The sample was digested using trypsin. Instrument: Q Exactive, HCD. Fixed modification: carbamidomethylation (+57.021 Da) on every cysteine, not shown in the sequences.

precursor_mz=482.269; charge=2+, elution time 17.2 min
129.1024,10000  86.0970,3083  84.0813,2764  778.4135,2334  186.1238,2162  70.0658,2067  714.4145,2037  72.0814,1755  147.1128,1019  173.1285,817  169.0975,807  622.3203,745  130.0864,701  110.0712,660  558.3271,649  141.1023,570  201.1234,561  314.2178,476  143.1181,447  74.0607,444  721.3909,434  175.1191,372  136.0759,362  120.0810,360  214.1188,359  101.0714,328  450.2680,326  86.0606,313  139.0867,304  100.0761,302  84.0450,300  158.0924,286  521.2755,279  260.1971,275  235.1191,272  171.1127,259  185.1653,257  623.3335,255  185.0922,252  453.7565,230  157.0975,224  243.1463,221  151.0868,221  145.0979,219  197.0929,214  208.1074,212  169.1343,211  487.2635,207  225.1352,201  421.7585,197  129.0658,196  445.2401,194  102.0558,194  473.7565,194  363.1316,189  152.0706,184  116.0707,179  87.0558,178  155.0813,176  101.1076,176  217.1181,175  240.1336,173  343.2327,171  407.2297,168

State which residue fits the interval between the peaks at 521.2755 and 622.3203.
The match is threonine (T): gap 101.0448, residue mass 101.0477.

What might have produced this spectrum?
GKGVTNM[Oxidation]LK
Match confidence: secure, 99%

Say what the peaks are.
72.0814 -> V immonium | 74.0607 -> T immonium | 84.0813 -> K-NH3 immonium | 86.0970 -> L/I immonium | 87.0558 -> N immonium | 101.1076 -> K immonium | 129.1024 -> y1-H2O | 130.0864 -> y1-NH3 | 147.1128 -> y1 | 169.0975 -> b2-NH3 | 186.1238 -> b2 | 225.1352 -> b3-H2O | 243.1463 -> b3 | 260.1971 -> y2 | 343.2327 -> y3-CH4SO | 363.1316 -> int TNM[Oxidation] | 407.2297 -> y3 | 421.7585 -> y8-CH4SO 2+ | 445.2401 -> y8-NH3 2+ | 450.2680 -> precursor-CH4SO 2+ | 453.7565 -> y8 2+ | 473.7565 -> precursor-NH3 2+ | 521.2755 -> y4 | 558.3271 -> y5-CH4SO | 622.3203 -> y5 | 714.4145 -> y7-CH4SO | 721.3909 -> y6 | 778.4135 -> y7

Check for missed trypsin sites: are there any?
The peptide has 1, after K2.

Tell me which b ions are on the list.
b2 and b3.

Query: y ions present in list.
y1, y2, y3, y4, y5, y6, y7 and y8.

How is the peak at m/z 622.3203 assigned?
m/z 622.3203, ion y5, the last 5 residues (TNMLK), charge 1+.